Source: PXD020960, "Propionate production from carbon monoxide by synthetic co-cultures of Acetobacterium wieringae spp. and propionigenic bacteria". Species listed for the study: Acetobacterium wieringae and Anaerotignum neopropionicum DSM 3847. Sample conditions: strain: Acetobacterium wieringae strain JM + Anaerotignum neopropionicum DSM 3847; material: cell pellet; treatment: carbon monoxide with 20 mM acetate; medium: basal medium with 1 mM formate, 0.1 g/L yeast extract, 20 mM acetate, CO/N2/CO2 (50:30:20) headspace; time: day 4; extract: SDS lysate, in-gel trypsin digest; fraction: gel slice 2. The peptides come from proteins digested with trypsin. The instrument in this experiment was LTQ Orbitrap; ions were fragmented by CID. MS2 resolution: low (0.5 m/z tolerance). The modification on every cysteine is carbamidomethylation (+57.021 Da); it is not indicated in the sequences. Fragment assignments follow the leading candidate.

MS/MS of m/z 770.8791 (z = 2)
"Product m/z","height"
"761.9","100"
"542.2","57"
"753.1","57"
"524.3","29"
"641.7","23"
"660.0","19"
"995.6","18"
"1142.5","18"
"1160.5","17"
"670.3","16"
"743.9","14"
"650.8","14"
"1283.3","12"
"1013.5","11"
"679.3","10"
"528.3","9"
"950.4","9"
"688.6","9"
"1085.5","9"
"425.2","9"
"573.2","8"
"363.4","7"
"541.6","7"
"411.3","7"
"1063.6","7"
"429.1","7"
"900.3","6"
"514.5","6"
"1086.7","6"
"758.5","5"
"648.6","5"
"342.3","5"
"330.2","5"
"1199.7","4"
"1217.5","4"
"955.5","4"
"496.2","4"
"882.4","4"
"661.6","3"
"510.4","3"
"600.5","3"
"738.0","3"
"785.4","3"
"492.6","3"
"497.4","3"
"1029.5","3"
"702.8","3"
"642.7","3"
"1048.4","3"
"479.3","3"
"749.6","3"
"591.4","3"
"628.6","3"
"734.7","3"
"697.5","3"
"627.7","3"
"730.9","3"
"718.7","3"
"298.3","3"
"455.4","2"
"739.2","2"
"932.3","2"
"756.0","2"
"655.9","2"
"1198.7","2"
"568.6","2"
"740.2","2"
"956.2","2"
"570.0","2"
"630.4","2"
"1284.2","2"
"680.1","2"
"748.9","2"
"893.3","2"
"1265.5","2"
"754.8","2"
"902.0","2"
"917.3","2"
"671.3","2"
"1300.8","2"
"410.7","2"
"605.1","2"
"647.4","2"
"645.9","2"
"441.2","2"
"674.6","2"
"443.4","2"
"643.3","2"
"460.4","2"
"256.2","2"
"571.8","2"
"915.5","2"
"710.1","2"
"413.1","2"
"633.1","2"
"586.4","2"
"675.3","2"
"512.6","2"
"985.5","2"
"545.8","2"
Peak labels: 528.3 [y5+]; 950.4 [y9+]; 1063.6 [y10+]; 1283.3 [y12+]; 591.4 [b5+]; 785.4 [b7+]; 900.3 [b8+]; 1013.5 [b9+]; 1160.5 [b10+]; 1217.5 [b11+]; 660.0 [b12++]; 688.6 [b13++]; 932.3 [y9-H2O+]; 573.2 [b5-H2O+]; 630.4 [b6-H2O+]; 882.4 [b8-H2O+]; 995.6 [b9-H2O+]; 1142.5 [b10-H2O+]; 1199.7 [b11-H2O+]; 761.9 [p-H2O++]; 1284.2 [y12+ 13C]
Leading candidate: EKGYLGHDIFGTGF
Chance of being right: 99%
PTMs: none
Molecular formula: C72H101N17O21
Precursor mass error: +5.1 ppm
Matched intensity: 38%
Cleavages seen: 10 of 13
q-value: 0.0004
Observed mass: 1539.744 Da